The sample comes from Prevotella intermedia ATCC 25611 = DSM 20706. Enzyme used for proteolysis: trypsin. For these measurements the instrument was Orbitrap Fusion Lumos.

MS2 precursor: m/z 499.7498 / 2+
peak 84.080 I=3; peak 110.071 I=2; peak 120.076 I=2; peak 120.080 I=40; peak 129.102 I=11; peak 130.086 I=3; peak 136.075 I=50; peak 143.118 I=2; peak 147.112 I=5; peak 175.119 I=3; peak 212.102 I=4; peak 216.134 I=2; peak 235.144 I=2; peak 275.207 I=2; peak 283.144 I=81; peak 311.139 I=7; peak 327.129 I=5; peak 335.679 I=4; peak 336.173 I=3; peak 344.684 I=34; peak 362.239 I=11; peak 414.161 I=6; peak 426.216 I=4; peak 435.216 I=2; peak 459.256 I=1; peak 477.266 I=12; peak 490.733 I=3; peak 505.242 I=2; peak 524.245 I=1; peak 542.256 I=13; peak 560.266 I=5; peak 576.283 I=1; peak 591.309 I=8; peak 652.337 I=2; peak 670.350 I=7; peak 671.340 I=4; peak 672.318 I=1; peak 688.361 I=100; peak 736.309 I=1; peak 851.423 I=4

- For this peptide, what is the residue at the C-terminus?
  That is lysine (K).

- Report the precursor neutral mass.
  By the relation M = (m/z − 1.00728) × 2, M is 997.485 Da.

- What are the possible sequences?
  FYPNDSKK
Conf.: very strong, 99%

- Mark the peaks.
  imm. K-NH3 84.080 | imm. F 120.080 | y1-H2O 129.102 | y1-NH3 130.086 | imm. Y 136.075 | y1 147.112 | internal PN 212.102 | internal SK 216.134 | y2 275.207 | a2 283.144 | b2 311.139 | internal PND 327.129 | y6-H2O++ 335.679 | y6-NH3++ 336.173 | y6++ 344.684 | y3 362.239 | internal PNDS 414.161 | y7++ 426.216 | y4-H2O 459.256 | y4 477.266 | internal PNDSK 542.256 | y5 591.309 | y6-H2O 670.350 | y6-NH3 671.340 | y6 688.361 | y7 851.423

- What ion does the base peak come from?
  mz=688.361; ion=y6; description=the last 6 residues (PNDSKK), charge 1+